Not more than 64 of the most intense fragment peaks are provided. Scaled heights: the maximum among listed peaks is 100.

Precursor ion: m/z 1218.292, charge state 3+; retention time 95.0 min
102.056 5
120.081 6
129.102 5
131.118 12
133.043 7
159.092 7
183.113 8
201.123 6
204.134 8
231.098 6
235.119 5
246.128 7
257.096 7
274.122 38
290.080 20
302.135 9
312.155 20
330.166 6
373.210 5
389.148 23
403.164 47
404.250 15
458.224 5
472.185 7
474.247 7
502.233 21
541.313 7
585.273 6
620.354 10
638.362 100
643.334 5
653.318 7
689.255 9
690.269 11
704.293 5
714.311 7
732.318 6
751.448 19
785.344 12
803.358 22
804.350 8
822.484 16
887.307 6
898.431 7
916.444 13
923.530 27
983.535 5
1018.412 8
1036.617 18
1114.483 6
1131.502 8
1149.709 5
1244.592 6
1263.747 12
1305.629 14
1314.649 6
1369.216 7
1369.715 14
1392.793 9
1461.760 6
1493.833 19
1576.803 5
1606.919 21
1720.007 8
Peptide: LC(cam)EVTEAIGDC(cam)ENLSELILTENLLTALPHSLGK (prob. 99%)
Theoretical neutral mass: 3651.8376 Da
Intensity explained: 79%
Bonds covered: 20 of 32
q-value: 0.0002
Protein match: Protein scribble homolog (Scrib, Q80U72)
Measured neutral mass: 3651.854 Da
Fragment annotation:
ion	m/z
imm E	102.06
y1-H2O	129.10
imm C(cam)	133.04
internal VT-H2O	183.11
internal VT	201.12
y2	204.13
internal TE	231.10
internal PH	235.12
a2	246.13
b2	274.12
internal C(cam)E	290.08
internal TEA	302.14
internal EVT-H2O	312.16
internal EVT	330.17
internal C(cam)EV	389.15
b3	403.16
y4	404.25
internal LTEN	458.22
b4	502.23
y5	541.31
b5-H2O	585.27
y6-H2O	620.35
y6	638.36
b6-H2O	714.31
b6	732.32
y7	751.45
b7-H2O	785.34
b7	803.36
y8	822.48
b8-H2O	898.43
b8	916.44
y9	923.53
y10	1036.62
y11	1149.71
y12	1263.75
y25++	1369.22
y25++ 13C	1369.72
y13	1392.79
y14	1493.83
y15	1606.92
y16	1720.01

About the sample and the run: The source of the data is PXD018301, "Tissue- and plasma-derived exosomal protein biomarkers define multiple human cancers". Species in the dataset: Homo sapiens and Mus musculus. Sample details: strain: 4T1 (breast cancer cell line); material: exosomes from cell culture supernatant; extract: sequential ultracentrifugation, tryptic digest. Protease: trypsin. Peptide fragmentation: HCD.